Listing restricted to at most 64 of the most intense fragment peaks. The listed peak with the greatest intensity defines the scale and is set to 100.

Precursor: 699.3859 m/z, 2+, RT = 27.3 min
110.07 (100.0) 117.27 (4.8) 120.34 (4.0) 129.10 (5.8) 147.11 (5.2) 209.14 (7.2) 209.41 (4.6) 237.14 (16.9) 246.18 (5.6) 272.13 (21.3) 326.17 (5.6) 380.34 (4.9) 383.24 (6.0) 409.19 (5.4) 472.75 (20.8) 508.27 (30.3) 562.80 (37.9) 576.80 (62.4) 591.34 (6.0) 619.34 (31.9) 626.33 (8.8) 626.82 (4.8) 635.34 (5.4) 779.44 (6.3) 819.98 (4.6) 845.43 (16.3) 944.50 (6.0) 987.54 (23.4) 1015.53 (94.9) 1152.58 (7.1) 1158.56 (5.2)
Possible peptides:
1. RDHPLPEVAHVK 99%
Modifications: none
Mass error: -0.2 ppm
Matched intensity: 87%
Bond coverage: 8 of 11
Protein's organism: Homo sapiens
Order not fixed by the main ion series: R1-D2, P4-L5, P6-E7
Labelled peaks:
ion	m/z
immonium H	110.07
y1-H2O+	129.10
y1+	147.11
internal HV-CO	209.14
internal HV	237.14
y2+	246.18
b2+	272.13
internal PEV	326.17
y3+	383.24
b3+	409.19
b8++	472.75
b9++	508.27
b10++	576.80
a5+	591.34
b5+	619.34
b11++	626.33
y7+	779.44
b7+	845.43
b8+	944.50
a9+	987.54
b9+	1015.53
b10+	1152.58

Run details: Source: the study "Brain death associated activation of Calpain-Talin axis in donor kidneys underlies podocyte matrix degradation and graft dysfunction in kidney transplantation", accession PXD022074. Sample from Homo sapiens. The sample: run type: fraction series; material: kidney cortex biopsy, pooled; fraction: gel slice 22. Peptides were generated by digestion with trypsin. The experiment used Q Exactive HF as its mass spectrometer.